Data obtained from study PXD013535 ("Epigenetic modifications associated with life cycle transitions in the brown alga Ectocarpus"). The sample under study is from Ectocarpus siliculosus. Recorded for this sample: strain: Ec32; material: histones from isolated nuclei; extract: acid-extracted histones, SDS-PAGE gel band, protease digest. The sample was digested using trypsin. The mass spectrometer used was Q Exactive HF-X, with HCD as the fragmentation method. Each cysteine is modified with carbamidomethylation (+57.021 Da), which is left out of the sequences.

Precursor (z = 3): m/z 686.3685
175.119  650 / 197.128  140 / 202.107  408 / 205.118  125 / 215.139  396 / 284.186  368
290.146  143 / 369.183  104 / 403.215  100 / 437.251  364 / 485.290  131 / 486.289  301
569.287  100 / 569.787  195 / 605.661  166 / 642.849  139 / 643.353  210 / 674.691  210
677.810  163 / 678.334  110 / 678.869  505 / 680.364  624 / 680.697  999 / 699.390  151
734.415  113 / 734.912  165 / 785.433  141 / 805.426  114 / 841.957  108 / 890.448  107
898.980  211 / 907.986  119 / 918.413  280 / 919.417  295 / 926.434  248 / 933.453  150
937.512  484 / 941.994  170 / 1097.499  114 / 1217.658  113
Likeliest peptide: ELNNTALGGRPIFVREDR 60%
Measured neutral mass: 2056.084 Da
Labelled peaks:
| m/z | ion |
|---|---|
| 680.70 | p-NH3^3+ |
| 175.12 | y1 |
| 680.36 | p-H2O^3+ |
| 215.14 | a2 |
| 898.98 | y16-H2O^2+ |
| 643.35 | y17^3+ |
| 941.99 | b17^2+ |
| 605.66 | y16^3+ |
| 734.91 | y13-NH3^2+ |
| 699.39 | y12-NH3^2+ |
| 290.15 | y2 |
| 785.43 | y14-NH3^2+ |
| 642.85 | y11-NH3^2+ |
| 907.99 | y16^2+ |
| 734.42 | y13-H2O^2+ |
| 841.96 | y15-H2O^2+ |